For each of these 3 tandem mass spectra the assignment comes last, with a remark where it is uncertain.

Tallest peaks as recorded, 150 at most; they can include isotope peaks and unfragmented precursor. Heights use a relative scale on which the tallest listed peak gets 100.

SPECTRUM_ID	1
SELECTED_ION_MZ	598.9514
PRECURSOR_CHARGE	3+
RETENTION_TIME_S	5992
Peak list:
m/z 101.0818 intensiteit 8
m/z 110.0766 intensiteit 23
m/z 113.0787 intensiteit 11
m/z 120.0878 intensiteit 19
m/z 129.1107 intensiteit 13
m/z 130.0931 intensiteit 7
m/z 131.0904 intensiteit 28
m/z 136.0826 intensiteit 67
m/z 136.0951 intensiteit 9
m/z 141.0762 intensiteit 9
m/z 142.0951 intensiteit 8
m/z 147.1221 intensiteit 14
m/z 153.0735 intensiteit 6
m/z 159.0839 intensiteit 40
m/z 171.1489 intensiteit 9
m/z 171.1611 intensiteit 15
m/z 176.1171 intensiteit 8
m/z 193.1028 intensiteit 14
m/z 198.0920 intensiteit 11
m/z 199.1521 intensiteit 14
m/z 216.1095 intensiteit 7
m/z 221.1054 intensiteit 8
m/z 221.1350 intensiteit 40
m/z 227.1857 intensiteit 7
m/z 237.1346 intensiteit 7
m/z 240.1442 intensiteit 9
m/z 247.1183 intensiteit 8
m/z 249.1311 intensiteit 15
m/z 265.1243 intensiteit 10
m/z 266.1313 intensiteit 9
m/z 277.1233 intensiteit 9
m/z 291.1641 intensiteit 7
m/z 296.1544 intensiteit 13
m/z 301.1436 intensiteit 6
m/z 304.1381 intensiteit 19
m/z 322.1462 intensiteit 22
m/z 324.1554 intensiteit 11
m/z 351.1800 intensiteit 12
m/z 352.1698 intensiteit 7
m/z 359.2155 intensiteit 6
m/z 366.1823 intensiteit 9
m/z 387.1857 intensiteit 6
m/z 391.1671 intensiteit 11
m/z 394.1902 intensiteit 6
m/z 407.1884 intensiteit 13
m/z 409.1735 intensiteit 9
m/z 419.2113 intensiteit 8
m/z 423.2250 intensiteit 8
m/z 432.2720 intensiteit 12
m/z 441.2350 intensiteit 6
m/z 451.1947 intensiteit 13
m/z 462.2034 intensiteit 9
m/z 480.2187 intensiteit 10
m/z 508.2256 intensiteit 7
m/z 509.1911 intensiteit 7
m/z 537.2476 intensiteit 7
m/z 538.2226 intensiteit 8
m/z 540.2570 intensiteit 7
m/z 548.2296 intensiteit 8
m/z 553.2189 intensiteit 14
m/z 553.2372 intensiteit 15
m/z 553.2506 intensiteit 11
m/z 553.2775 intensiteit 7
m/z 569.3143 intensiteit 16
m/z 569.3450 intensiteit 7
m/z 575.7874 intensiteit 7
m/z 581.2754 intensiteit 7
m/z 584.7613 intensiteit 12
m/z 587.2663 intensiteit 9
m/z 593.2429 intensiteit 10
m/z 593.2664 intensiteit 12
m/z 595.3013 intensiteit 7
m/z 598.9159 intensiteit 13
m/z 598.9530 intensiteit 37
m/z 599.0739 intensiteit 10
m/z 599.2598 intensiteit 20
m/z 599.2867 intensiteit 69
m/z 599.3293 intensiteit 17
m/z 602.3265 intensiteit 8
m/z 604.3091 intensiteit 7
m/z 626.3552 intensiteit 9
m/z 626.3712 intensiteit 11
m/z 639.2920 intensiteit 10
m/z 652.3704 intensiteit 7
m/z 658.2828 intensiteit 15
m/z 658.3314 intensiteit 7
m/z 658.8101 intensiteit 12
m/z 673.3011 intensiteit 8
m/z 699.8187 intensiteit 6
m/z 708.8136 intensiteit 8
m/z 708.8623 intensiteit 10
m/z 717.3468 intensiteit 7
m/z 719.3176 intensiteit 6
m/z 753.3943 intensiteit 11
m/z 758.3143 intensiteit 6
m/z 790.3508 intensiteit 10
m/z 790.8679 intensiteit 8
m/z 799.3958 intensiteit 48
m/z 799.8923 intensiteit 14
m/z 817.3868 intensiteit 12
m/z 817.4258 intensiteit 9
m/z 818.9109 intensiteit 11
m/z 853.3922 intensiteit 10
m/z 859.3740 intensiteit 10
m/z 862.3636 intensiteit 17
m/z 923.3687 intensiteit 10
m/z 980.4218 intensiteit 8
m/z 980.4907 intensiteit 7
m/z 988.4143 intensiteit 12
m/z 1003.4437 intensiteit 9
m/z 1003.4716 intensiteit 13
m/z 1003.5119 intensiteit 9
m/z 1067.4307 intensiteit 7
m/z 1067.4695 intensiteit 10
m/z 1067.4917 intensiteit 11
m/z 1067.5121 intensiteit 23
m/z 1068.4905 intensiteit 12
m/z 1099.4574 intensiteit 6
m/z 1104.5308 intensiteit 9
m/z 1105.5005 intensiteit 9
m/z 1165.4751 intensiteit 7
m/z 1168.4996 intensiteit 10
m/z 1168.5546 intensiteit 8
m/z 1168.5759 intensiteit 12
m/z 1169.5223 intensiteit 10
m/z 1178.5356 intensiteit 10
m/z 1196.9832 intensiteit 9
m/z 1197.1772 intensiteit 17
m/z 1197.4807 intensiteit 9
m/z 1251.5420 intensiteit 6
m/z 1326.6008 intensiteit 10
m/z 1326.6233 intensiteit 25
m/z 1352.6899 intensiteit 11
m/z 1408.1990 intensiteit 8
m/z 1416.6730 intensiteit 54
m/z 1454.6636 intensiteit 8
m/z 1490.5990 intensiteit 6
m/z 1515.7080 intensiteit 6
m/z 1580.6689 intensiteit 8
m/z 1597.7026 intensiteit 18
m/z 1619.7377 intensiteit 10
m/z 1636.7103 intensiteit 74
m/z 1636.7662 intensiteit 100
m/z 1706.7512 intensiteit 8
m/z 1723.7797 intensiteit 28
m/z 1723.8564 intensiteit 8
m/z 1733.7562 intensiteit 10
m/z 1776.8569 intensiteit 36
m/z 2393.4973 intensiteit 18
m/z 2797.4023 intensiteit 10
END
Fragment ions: y3 432.2720, y4 569.3143, y6 817.3868, y7 980.4907, y8 1067.4917, y9 1168.5546, y9++ 584.7613, y10++ 658.2828, y11 1416.6730, y11++ 708.8136, y12++ 790.3508, y13 1636.7662, y14 1723.7797, y14++ 862.3636, b5 480.2187, y6-CH4SO 753.3943, y6-H2O 799.3958, y9-CH4SO 1104.5308, y9-H2O++ 575.7874, y11-H2O++ 699.8187, y12-CH4SO 1515.7080, y13-NH3 1619.7377, y14-NH3 1706.7512, y14-H2O++ 853.3922, b3-H2O 198.0920, b5-H2O 462.2034, b12-H2O++ 673.3011, precursor-NH3+++ 593.2664, int SGYT 409.1735, y8 M+1 1068.4905
Plausible peptides:
#1 ASGYTFTSYTM[Oxidation]HWVK (confidence 0.99)
Molecular formula: C83H115N19O24S; Bonds covered: 11 of 14; Precursor neutral mass: 1793.832 Da

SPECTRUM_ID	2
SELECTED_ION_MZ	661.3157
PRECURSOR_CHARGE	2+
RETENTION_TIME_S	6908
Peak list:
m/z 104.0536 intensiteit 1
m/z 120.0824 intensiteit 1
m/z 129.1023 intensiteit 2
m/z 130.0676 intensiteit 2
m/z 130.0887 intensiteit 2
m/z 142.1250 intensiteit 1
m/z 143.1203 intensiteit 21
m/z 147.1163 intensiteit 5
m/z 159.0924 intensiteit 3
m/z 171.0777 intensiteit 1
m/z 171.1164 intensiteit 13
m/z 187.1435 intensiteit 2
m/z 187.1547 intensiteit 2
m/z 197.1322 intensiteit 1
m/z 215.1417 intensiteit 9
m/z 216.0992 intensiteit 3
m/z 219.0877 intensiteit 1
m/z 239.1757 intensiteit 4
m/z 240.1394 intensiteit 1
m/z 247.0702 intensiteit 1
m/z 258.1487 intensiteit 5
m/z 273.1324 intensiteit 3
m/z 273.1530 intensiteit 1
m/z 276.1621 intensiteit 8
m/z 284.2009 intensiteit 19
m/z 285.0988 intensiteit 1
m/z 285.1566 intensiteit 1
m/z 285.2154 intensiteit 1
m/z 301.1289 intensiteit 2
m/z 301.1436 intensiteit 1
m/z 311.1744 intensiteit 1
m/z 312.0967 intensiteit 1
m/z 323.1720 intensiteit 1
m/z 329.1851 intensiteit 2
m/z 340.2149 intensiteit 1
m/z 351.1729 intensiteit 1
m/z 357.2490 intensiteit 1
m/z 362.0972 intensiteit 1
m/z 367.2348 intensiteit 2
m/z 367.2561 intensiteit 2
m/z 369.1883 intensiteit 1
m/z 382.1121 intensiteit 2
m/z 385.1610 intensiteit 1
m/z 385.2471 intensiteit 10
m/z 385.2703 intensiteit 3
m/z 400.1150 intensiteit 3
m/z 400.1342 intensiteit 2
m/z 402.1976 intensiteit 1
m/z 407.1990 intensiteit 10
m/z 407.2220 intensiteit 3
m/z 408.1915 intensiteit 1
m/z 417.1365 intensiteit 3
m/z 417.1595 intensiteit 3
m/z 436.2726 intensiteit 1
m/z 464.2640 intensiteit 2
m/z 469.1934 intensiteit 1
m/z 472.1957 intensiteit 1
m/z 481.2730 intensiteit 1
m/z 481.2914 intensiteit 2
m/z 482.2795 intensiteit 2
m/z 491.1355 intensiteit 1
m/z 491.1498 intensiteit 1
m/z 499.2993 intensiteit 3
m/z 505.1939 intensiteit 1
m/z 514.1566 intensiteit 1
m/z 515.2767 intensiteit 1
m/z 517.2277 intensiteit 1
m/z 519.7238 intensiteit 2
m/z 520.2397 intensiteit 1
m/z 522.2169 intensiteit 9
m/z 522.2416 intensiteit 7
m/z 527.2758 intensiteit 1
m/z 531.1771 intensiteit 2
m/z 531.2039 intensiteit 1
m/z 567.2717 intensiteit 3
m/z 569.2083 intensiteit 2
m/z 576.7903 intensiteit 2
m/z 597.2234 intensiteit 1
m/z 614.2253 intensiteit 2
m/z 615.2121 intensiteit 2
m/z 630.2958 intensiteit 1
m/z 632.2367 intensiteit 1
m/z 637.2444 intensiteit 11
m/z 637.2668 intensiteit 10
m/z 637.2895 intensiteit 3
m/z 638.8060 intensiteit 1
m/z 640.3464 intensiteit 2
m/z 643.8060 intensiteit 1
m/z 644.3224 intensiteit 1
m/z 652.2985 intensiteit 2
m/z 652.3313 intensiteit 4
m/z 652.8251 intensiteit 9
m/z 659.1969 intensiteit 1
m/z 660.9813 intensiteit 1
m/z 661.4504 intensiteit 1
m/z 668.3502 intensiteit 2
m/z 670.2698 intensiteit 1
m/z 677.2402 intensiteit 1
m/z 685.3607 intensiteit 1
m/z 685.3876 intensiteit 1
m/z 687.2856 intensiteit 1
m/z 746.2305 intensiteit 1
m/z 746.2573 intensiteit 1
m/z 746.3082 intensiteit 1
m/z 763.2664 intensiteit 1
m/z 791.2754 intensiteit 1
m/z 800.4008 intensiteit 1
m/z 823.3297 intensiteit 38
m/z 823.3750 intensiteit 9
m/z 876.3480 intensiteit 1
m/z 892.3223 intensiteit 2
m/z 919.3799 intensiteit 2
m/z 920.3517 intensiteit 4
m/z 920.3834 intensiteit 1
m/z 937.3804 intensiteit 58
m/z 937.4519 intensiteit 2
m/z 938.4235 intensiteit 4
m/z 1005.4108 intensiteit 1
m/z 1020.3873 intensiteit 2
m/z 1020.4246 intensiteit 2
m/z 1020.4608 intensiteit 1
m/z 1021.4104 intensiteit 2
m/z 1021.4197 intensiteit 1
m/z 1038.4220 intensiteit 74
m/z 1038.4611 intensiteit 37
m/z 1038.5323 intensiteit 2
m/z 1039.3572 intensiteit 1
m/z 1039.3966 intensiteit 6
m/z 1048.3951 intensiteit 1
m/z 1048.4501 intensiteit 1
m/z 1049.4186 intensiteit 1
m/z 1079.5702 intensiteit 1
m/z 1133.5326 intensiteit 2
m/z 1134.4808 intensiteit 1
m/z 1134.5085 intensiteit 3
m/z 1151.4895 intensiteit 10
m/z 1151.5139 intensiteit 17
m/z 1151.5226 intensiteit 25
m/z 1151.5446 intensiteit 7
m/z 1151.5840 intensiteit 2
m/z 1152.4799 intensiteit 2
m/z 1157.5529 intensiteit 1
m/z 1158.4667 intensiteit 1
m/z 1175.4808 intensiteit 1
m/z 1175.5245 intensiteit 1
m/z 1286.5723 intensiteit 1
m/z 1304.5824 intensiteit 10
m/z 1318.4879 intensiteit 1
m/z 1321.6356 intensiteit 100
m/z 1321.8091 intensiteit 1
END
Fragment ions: none
Plausible peptides: no reliable match
Precursor neutral mass: 1320.617 Da

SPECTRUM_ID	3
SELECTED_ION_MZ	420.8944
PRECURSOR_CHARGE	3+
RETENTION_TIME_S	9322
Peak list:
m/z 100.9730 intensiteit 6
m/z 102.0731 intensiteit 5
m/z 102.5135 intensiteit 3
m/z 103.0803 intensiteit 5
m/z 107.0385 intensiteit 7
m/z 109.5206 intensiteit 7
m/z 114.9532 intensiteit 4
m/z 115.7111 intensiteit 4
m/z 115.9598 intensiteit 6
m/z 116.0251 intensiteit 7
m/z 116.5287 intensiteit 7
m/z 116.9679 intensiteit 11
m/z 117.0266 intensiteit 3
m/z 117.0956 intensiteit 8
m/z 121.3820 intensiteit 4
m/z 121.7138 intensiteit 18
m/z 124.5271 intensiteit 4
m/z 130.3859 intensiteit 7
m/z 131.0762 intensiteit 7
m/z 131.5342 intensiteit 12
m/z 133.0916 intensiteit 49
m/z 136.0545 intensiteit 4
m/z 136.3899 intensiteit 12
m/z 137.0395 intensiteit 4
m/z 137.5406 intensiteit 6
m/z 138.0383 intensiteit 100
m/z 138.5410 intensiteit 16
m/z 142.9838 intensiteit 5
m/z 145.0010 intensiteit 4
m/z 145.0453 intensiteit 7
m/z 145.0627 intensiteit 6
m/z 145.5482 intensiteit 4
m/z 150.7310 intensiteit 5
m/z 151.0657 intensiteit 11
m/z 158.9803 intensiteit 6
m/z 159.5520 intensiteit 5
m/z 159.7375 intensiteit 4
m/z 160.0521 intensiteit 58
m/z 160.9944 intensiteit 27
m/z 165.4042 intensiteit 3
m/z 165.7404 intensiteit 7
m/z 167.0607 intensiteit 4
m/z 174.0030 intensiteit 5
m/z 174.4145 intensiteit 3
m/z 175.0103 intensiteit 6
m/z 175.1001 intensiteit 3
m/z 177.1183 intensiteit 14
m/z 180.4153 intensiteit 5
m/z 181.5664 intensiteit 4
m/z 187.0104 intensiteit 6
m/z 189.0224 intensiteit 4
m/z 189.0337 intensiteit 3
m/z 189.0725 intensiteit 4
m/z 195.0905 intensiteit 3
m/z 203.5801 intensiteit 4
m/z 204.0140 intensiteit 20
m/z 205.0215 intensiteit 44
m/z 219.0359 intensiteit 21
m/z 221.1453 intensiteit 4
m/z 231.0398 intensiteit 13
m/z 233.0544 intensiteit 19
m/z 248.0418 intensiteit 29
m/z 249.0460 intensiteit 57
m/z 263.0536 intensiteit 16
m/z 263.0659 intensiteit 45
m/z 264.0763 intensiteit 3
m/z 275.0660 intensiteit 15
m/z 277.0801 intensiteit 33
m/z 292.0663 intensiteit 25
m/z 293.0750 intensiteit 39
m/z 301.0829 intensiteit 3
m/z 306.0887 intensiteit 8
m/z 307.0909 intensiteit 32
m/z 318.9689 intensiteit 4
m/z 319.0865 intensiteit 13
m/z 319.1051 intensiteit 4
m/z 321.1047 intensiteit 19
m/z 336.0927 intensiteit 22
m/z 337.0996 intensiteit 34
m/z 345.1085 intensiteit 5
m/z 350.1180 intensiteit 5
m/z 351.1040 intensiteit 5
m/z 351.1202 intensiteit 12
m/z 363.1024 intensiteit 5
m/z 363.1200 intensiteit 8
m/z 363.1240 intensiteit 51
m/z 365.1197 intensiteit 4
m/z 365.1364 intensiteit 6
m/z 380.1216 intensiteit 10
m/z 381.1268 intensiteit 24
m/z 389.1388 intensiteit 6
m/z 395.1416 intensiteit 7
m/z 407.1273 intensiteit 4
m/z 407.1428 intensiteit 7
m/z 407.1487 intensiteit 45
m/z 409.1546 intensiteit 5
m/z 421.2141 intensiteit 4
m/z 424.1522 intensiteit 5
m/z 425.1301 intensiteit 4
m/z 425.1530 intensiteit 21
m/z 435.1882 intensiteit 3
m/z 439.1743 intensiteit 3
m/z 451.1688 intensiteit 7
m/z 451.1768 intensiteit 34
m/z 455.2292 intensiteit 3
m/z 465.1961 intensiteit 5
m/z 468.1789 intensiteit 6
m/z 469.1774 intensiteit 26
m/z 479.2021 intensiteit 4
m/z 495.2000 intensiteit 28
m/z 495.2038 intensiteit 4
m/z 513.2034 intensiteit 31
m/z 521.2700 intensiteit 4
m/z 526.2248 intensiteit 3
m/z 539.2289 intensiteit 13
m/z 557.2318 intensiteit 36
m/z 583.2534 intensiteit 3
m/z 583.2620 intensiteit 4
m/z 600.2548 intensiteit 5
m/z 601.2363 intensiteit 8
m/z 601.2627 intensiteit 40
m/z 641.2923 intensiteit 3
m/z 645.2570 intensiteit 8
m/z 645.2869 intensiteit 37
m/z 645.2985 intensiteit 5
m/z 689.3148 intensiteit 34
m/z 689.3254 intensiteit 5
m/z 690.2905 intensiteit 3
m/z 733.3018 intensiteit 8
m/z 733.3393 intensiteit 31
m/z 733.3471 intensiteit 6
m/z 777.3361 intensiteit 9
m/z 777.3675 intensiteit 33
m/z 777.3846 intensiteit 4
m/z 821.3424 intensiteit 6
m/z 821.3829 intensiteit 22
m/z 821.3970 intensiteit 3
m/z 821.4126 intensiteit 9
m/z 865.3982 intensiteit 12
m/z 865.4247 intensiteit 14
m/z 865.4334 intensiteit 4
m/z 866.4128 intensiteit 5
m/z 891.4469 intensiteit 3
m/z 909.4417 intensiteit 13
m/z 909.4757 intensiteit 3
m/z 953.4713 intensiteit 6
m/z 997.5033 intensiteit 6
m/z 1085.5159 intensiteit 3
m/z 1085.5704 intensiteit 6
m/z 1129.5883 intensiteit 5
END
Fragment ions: none
Plausible peptides: unidentified
Precursor neutral mass: 1259.661 Da

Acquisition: The sample was obtained from Mus musculus. The study asks how a p300 S89A knock-in point mutation, which shifts beta-catenin coactivator usage from p300 to CBP, changes the mouse intestine. Global label-free proteomics of intestinal tissue compared S89A knock-in mice with wild type mice. Methanol whole-cell extracts of mouse intestinal tissue, dried and trypsin-digested, desalted; nanoLC on a 700 mm C18 ULTRON HF-ODS column with a TripleTOF 5600; label-free quantification with 2DICAL and a Mascot search. Enzymatic digestion was performed using trypsin. For these measurements the instrument was TripleTOF 5600.